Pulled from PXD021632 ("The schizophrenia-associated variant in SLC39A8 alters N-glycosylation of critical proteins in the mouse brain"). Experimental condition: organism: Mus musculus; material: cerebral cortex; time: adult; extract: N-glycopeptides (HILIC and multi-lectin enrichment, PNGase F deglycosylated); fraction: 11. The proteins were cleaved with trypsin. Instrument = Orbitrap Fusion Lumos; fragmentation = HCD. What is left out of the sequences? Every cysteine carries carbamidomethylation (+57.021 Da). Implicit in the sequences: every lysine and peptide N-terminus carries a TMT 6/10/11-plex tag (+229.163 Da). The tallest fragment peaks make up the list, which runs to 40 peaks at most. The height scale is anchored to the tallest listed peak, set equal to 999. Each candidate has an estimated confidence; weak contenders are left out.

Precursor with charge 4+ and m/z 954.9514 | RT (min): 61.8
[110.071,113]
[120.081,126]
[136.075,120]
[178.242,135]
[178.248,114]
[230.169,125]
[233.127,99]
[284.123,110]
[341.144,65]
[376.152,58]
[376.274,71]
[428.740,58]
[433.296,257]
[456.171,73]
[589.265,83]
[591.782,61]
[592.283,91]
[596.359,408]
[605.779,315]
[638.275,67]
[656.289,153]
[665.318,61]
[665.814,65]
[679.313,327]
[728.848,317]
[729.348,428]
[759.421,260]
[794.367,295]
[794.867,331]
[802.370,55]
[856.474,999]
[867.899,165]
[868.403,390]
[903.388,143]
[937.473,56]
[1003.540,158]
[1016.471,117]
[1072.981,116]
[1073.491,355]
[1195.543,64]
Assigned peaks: immonium H at 110.071; immonium F at 120.081; immonium Y at 136.075; tag ion at 230.169; internal-PAN(+0.98) at 284.123; internal-PAN(+0.98)G at 341.144; internal-DLM(+15.99) at 376.152; y1 at 376.274; y5²⁺ at 428.740; y2 at 433.296; b3 at 589.265; y3 at 596.359; b9²⁺ at 605.779; b10²⁺ at 679.313; b11²⁺ at 728.848; b11²⁺ iso1 at 729.348; y4 at 759.421; b12²⁺ at 794.367; b12²⁺ iso1 at 794.867; y5 at 856.474; b13²⁺ at 867.899; b13²⁺ iso1 at 868.403; b6 at 903.388; y6 at 1003.540; b7 at 1016.471; b18-NH3²⁺ at 1072.981; b8 at 1073.491; b20²⁺ at 1195.543
Shortlist:
- DEDAENLGHFVMFPAN(+0.98)GSIDLM(+15.99)YFPYYGK with an M+1 precursor (prob. 85%)
Elemental formula: C170[13C]8H253N35[15N]2O52S2 | Monoisotopic mass: 3814.7941 Da | Cleavages seen: 16 of 28 | Measured neutral mass: 3815.776 Da (M+1 peak) | Stretches of unproven order: D1-D3, A4-N6, P14-D20, L21-Y23